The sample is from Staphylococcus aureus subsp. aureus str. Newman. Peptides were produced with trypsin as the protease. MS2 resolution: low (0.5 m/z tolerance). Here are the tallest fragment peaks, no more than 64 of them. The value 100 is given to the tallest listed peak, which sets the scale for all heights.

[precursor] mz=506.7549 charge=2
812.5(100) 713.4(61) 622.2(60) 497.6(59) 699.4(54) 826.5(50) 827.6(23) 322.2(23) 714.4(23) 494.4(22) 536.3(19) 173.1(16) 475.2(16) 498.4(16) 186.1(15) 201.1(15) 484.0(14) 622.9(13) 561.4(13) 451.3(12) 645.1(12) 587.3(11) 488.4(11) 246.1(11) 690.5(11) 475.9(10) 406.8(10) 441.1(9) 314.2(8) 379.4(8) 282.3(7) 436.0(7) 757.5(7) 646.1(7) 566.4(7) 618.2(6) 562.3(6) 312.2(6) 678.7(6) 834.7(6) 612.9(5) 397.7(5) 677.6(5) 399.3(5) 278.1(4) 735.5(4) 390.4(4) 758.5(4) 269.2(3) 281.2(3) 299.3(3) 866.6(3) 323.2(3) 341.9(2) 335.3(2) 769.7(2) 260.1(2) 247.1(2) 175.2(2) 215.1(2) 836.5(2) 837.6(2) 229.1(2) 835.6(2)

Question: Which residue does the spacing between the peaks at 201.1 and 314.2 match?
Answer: That is a gap of 113.1, so it matches leucine or isoleucine (L/I) (residue mass 113.1).

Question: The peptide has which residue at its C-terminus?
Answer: The residue is lysine (K).

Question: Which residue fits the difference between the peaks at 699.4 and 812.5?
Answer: The separation is 113.1, consistent with leucine or isoleucine (L/I) at residue mass 113.1.

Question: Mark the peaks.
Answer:
- y_2, 278.1
- y_4, 536.3
- y_5, 699.4
- y_6, 812.5
- y_6(2+), 406.8
- b_2, 201.1
- b_3, 314.2
- b_6, 735.5
- b_7, 866.6
- a_2, 173.1
- precursor-18(2+), 497.6

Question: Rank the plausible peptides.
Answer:
- SLLYEEMK | 0.99

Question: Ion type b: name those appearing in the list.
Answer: b2, b3, b6 and b7.